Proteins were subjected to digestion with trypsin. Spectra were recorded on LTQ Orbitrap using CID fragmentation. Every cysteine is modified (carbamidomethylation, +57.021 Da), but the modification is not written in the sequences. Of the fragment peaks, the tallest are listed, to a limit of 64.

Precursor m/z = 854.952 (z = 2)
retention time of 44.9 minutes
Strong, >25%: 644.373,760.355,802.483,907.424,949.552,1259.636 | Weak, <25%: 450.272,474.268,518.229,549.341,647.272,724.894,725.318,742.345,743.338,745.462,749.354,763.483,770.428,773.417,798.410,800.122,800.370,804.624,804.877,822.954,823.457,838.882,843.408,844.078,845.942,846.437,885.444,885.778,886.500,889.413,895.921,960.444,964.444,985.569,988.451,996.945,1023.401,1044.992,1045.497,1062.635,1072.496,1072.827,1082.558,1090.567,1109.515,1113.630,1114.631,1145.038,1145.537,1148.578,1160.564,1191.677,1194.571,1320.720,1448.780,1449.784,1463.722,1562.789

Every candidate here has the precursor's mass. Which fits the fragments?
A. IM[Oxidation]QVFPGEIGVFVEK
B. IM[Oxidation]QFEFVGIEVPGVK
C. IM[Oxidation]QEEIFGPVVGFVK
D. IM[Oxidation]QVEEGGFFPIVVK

Candidate C. b and y ions with a match: 5 for A, 6 for B, 20 for C and 6 for D.

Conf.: near certain
What each peak is: 450.272 y4, 518.229 b4, 549.341 y5, 647.272 b5, 724.894 y13++, 742.345 b6-H2O, 745.462 y7, 760.355 b6, 798.410 y14++, 802.483 y8, 822.954 parent-CH4SO++, 823.457 parent-CH4SO++ M+1, 845.942 parent-H2O++, 846.437 parent-NH3++, 889.413 b7-H2O, 907.424 b7, 949.552 y9, 964.444 b8, 1062.635 y10, 1160.564 b10, 1191.677 y11, 1259.636 b11, 1320.720 y12, 1448.780 y13, 1449.784 y13 M+1, 1463.722 b13, 1562.789 b14